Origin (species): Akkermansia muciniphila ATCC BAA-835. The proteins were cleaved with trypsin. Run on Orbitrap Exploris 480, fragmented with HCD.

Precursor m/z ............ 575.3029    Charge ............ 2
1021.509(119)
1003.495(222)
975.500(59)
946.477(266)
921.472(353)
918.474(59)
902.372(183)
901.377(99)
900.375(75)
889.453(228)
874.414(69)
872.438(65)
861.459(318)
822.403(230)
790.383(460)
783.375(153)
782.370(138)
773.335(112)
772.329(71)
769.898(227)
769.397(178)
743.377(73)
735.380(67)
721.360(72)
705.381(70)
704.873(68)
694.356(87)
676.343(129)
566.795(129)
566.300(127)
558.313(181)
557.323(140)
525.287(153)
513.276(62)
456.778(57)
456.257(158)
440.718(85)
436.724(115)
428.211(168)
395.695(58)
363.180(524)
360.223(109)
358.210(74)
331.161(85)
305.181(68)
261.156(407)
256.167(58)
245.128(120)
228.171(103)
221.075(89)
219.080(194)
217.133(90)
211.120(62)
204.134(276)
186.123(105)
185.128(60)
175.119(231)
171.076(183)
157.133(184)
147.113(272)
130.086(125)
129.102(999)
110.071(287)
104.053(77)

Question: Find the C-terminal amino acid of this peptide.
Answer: Lysine, K.

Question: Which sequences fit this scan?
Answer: ARVEGYNVGGK 99%

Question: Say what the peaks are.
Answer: 129.102: y1-H2O; 130.086: y1-NH3; 147.113: y1; 186.123: y2-H2O; 204.134: y2; 211.120: b2-NH3; 261.156: y3; 360.223: y4; 395.695: b7++; 456.257: b4; 513.276: b5; 566.300: p-H2O++; 566.795: p-NH3++; 676.343: b6; 694.356: y7; 790.383: b7; 861.459: a8; 872.438: b8-NH3; 889.453: b8; 918.474: a9; 946.477: b9; 975.500: a10; 1003.495: b10

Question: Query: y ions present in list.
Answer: y1, y2, y3, y4 and y7.

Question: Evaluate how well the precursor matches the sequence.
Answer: That is an error of -2.2 ppm, since the calculated m/z is 575.3042.

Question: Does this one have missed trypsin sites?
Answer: The count is 1, after R2.